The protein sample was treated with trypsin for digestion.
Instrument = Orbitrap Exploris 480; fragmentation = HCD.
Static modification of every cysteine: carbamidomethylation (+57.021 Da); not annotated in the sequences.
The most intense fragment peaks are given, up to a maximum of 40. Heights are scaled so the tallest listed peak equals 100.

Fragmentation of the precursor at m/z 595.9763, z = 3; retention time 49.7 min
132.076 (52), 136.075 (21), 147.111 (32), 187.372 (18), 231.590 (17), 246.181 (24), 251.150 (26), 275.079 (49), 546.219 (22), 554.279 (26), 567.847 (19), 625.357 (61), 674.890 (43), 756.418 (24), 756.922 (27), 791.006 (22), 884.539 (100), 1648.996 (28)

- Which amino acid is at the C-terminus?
  The residue is lysine (K).

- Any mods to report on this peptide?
  No, none to report.

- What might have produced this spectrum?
  NCYVDLHPLSELVVK (99%)

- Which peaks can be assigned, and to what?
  [(147.111, "y1"), (246.181, "y2"), (884.539, "y8"), (567.847, "y10++"), (625.357, "y11++"), (674.890, "y12++"), (756.418, "y13++"), (275.079, "b2"), (251.150, "internal LH"), (136.075, "Imm-Y"), (756.922, "y13++ iso1")]

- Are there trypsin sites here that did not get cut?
  None present.

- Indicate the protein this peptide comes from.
  SET domain-containing protein 3 (set-3, P34318), residues 414 to 428.